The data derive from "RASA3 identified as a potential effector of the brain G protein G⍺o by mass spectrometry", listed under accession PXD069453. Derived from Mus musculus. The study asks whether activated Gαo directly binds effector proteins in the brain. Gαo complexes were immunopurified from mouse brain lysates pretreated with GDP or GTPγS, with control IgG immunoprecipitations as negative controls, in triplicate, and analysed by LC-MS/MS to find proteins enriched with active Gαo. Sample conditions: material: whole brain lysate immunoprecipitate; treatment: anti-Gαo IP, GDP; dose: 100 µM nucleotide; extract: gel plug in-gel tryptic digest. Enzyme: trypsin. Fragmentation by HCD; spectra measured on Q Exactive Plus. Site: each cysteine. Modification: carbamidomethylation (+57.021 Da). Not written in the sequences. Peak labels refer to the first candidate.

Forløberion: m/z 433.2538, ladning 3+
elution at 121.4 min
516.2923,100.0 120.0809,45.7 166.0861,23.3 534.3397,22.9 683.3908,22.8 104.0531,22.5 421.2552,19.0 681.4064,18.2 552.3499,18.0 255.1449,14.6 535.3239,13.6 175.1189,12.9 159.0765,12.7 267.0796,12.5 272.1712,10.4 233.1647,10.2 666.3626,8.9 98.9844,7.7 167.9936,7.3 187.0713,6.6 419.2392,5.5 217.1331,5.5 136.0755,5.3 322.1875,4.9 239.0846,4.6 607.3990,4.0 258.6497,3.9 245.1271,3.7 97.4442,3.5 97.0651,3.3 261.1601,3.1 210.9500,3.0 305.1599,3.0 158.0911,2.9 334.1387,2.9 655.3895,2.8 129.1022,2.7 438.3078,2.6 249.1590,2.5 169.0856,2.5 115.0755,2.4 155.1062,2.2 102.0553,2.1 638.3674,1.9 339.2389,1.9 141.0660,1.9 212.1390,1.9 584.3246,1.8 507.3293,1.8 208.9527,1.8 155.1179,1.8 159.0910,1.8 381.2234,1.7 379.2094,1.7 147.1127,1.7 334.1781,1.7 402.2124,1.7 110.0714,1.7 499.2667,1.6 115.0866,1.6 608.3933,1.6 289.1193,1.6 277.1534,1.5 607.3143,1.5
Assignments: 104.0531 -> immonium M, 120.0809 -> immonium F, 155.1179 -> b1, 158.0911 -> y1-17, 175.1189 -> y1, 217.1331 -> int PF-28, 245.1271 -> int PF, 255.1449 -> y2-17, 258.6497 -> y4(2+), 272.1712 -> y2, 339.2389 -> b3, 402.2124 -> y3-17, 419.2392 -> y3, 438.3078 -> b4, 499.2667 -> y4-17, 516.2923 -> y4, 534.3397 -> b5-18, 535.3239 -> b5-17, 552.3499 -> b5, 666.3626 -> b6-17, 683.3908 -> b6
Best match: [Delta:H(2)C(2)]-KLAVNMVPFPR (confidence 85%)
Calculated monoisotopic mass: 1296.7376 Da; Precursor error: +1.5 ppm; Bonds covered: 9 of 10; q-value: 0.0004; Precursor neutral mass: 1296.740 Da; Order not shown by the fragments: L2-A3